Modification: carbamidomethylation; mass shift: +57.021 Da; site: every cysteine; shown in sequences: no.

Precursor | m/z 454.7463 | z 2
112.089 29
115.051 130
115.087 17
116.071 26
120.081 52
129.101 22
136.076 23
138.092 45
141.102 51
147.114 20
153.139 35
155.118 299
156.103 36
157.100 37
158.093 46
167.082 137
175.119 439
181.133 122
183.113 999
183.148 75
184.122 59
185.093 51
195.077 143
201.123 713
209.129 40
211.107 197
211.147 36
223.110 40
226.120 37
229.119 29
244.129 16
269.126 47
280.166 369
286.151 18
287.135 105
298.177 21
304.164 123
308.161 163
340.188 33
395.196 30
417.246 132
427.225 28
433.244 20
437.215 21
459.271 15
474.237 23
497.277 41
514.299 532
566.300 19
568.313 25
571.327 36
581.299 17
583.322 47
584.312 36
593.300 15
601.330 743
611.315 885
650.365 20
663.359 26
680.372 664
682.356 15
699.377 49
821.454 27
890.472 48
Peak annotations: 175.12 = y1 +R, 304.16 = y2 +E, 417.25 = y3 +L, 821.45 = y6 +LQY, 201.12 = b2 +SL, 158.09 = y1-NH3, 286.15 = y2-H2O, 287.14 = y2-NH3, 183.11 = b2-H2O, 474.24 = b4-H2O, 112.09 = imm(R-NH3), 136.08 = imm(Y)
Top hit: SLQYLER
Confidence: 0.50
Alternatives: SLQYIER 0.50
Measured neutral mass: 907.478 Da

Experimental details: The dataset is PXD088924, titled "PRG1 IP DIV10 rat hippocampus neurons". Sample organism: Rattus norvegicus. Experimental condition: material: primary hippocampal neurons, immunoprecipitate; time: 10 days in vitro. Proteins were digested with trypsin. Instrument of acquisition: Q Exactive HF-X. Fragments with a clear isotope pattern were recalculated as singly charged ions.